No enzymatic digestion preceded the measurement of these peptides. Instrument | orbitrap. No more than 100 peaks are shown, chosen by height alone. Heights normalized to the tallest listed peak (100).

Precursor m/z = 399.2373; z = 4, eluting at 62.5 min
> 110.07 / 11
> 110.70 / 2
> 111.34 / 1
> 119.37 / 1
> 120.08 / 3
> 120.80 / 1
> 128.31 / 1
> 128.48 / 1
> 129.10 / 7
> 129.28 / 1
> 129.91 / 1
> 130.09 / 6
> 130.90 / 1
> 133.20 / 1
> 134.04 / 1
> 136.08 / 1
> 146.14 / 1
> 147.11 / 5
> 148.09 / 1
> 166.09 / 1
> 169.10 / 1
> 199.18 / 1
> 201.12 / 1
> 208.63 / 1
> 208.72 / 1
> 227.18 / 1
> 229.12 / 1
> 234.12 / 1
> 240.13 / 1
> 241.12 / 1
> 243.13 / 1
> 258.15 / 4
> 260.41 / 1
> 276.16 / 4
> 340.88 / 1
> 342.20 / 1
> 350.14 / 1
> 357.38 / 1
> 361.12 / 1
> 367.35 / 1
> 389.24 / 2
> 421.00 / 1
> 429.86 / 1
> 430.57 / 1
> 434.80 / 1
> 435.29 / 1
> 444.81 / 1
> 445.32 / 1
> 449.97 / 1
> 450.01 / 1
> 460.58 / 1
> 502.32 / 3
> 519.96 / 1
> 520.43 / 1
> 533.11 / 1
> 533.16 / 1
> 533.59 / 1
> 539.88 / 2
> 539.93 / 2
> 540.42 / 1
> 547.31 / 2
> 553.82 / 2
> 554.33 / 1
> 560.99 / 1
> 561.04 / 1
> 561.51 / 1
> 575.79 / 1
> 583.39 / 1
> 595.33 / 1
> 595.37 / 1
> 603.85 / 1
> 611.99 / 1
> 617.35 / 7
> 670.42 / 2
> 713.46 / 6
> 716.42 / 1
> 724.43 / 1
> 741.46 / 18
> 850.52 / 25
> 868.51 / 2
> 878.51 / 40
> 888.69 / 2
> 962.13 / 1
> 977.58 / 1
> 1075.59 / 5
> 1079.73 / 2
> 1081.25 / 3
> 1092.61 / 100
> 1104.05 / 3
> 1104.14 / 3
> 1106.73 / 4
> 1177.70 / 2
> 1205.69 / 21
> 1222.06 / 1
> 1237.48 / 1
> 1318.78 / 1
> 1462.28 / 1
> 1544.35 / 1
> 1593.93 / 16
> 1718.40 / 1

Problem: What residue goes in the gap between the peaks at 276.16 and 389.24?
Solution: They sit 113.08 apart, and that matches leucine or isoleucine (L/I) (residue mass 113.08).

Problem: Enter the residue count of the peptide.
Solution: Its length is 13 residues.

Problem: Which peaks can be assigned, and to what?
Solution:
y1 +K	147.11
y2 +E	276.16
y3 +I	389.24
y4 +L	502.32
y5 +D	617.35
y6 +V	716.42
b5	670.42
b6 +A	741.46
b7 +H	878.51
b8 +V	977.58
b9 +D	1092.61
b10 +L	1205.69
b11 +I	1318.78
y1-H2O	129.10
y1-NH3	130.09
y2-H2O	258.15
b6-NH3	724.43
b9-NH3	1075.59
a6	713.46
a7	850.52
a10	1177.70
precursor	1593.93
LL-CO internal	199.18
DL-CO internal	201.12
LL internal	227.18
DL internal	229.12
IE internal	243.13
DLI internal	342.20
imm H	110.07

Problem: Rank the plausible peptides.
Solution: RRMLLAHVDLIEK
ID confidence: 99%

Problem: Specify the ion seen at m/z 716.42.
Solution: Peak m/z 716.42 -> y6: the last 6 residues (VDLIEK), charge 1+.

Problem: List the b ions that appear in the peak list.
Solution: b5, b6, b7, b8, b9, b10 and b11.